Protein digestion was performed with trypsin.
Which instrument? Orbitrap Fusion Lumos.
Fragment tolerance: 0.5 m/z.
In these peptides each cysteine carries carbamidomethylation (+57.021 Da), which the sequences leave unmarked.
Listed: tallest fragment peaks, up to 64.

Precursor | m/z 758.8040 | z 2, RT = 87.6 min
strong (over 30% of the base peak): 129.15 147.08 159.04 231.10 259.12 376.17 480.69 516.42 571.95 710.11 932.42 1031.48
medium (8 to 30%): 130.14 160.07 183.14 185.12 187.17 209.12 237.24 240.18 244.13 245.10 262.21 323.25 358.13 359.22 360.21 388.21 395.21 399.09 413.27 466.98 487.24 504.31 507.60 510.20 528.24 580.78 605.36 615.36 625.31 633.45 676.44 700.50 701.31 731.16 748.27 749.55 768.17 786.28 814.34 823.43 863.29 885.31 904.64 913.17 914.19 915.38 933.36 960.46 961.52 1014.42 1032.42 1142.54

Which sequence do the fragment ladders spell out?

Charge 2+ and m/z 758.8040 put the neutral mass of the precursor at 1515.593 Da.

y series, read from the C-terminus, beginning at water plus a proton (19.018):
y1 147.08: +128.06 = K/Q
y2 262.21: +115.13 = D
y3 376.17: +113.96 = N
y4 504.31: +128.14 = K/Q
y5 633.45: +129.14 = E
y6 748.27: +114.82 = D
y7 863.29: +115.02 = D
Between the last y ion and the whole peptide (MH+): 653.31 = a stretch of undetermined residues

b series read N-terminus first; origin at a proton (1.007):
b2 259.12: +258.11 = a mass that would fit E + E
b3 388.21: +129.09 = E
b4 487.24: +99.03 = V

Between the cleavages of b 487.24 and y 863.29, by the precursor mass: 167.08 = a stretch of undetermined residues

Partial sequence: {258.11}EV{167.08}DDE(K/Q)ND(K/Q).

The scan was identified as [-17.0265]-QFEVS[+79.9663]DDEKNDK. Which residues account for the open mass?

The gap of 258.11 is [-17.0265]-QF, calculated 258.100.
The gap of 167.08 is S[+79.9663], calculated 166.998.
The whole peptide comes to 1515.577 Da, against 1515.593 measured.

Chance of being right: 0.99
Fragment ions: 231.10 [a2]; 710.11 [precursor-H3PO4++]; 129.15 [y1-H2O]; 259.12 [b2]; 376.17 [y3]; 1031.48 [y9-H3PO4]; 932.42 [y8-H3PO4]; 147.08 [y1]; 388.21 [b3]; 633.45 [y5]; 915.38 [b8-H3PO4]; 262.21 [y2]; 504.31 [y4]; 359.22 [y3-NH3]; 786.28 [b7-H3PO4]; 933.36 [y8-H3PO4 M+1]; 748.27 [y6]; 863.29 [y7]; 1032.42 [y9-H3PO4 M+1]; 245.10 [y2-NH3]; 244.13 [y2-H2O]; 615.36 [y5-H2O]; 487.24 [b4]